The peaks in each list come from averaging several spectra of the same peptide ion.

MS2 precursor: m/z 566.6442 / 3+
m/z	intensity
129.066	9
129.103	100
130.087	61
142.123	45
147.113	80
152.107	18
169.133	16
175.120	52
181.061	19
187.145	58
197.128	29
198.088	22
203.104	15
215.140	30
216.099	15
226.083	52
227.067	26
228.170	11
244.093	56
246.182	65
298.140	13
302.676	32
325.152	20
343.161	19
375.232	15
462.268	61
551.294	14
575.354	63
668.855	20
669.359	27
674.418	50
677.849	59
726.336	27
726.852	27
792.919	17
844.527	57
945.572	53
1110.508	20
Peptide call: LTEQGSHTGIVISSLR
Probability correct: 99%
Formula: C72H124N22O25
Theoretical neutral mass: 1696.9108 Da
Bond coverage: 9 of 15
Residues the ladder does not order: E3-H7, G9-I10, S14-L15
Fragment assignments:
129.066	9	none
129.103	100	none
130.087	61	none
142.123	45	none
147.113	80	none
152.107	18	none
169.133	16	none
175.120	52	y1
181.061	19	none
187.145	58	a2
197.128	29	b2-H2O
198.088	22	none
203.104	15	none
215.140	30	b2
216.099	15	none
226.083	52	none
227.067	26	none
228.170	11	none
244.093	56	none
246.182	65	none
298.140	13	none
302.676	32	none
325.152	20	none
343.161	19	none
375.232	15	y3
462.268	61	y4
551.294	14	none
575.354	63	y5
668.855	20	none
669.359	27	y13-NH3++
674.418	50	y6
677.849	59	none
726.336	27	none
726.852	27	none
792.919	17	y15++
844.527	57	y8
945.572	53	y9
1110.508	20	none

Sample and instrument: Biological source: Escherichia coli. Method used for fragmentation: HCD.